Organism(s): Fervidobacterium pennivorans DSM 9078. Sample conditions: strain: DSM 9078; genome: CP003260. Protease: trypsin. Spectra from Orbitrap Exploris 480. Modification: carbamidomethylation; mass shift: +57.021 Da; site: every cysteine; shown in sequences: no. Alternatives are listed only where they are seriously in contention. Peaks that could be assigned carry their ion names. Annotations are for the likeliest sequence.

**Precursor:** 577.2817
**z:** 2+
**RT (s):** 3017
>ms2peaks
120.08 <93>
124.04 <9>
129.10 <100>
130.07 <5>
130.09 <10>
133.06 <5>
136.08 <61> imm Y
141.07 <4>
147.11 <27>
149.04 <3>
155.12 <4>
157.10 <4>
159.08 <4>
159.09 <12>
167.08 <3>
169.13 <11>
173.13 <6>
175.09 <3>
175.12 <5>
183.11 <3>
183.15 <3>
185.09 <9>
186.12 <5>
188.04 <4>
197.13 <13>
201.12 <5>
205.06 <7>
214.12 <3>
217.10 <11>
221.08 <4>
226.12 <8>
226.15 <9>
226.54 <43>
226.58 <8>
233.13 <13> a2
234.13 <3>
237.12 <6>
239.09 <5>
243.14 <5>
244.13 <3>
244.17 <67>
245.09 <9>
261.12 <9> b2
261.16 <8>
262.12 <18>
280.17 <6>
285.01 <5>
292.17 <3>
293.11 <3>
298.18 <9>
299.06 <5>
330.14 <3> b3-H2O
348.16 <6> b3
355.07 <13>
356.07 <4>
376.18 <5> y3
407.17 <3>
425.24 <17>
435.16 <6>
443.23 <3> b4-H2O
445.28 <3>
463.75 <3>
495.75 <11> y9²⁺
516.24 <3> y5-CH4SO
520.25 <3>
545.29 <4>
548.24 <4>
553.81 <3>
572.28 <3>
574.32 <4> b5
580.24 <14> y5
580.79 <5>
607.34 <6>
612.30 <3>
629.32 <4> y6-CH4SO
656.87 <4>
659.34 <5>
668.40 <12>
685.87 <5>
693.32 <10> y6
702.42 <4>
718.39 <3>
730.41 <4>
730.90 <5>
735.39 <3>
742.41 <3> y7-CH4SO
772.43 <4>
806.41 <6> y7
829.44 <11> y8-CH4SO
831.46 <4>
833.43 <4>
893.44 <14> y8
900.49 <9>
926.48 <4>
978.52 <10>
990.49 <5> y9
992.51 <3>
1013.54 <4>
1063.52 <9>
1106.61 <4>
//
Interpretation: YPSLLGM[+15.9949]NKD, very likely
PTMs: oxidation on M7 | Calculated mass: 1152.5485 Da | Explained intensity: 19% | Bond coverage: 6 of 9 | Protein match: ABC-type dipeptide transport system, periplasmic component (Ferpe_1462, H9UDD8) | Peptide ends: one end was not made by the enzyme | Residues whose order the peaks leave open: G6-M7, N8-D10